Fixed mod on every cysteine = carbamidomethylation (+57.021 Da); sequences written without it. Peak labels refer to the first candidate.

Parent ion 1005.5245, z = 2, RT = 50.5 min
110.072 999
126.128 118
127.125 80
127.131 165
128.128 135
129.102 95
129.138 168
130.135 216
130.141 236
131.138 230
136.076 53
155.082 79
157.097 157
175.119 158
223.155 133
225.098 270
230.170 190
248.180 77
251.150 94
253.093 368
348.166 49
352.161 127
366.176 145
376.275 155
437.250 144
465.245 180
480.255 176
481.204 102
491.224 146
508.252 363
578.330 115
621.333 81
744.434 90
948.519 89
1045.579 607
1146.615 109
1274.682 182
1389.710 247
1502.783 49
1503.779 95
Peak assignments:
  110.072 H immonium
  1045.579 y9
  253.093 int(DH)
  508.252 b4
  225.098 int(DH-CO)
  1389.710 y12
  1274.682 y11
  465.245 int(VDHI)
  480.255 a4
  175.119 y1
  157.097 b1
  366.176 int(DHI)
  223.155 int(HI-CO)
  352.161 int(VDH)
  1146.615 y10
  481.204 int(DHID)
  129.102 a1
  251.150 int(HI)
  744.434 y6
  948.519 y8
  621.333 b5
  155.082 int(PG)
  1502.783 y13
Suggested sequence: (+43.01)-LVDHIDQTPGFSLQQLR
Estimated confidence: 99%
Not ruled out: none found
Chemical formula: C88H140N26O28 | Calculated mass: 2009.0330 Da | Explained intensity: 67% | Backbone bonds with an ion: 9 of 16 | Protein match: ATP-dependent RNA helicase DDX51 (DDX51, Q8N8A6) | Taxon: Homo sapiens | Order not shown by the fragments: V2-H4, G10-F11, S12-L16

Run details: Sampled organism(s): Homo sapiens. Recorded for this sample: strain: U1810; material: lung cancer cell line cells; time: 32 h after transfection; method: TMT-10plex, HiRIEF, Q Exactive. The peptides result from digestion with trypsin. Ions fragmented via HCD.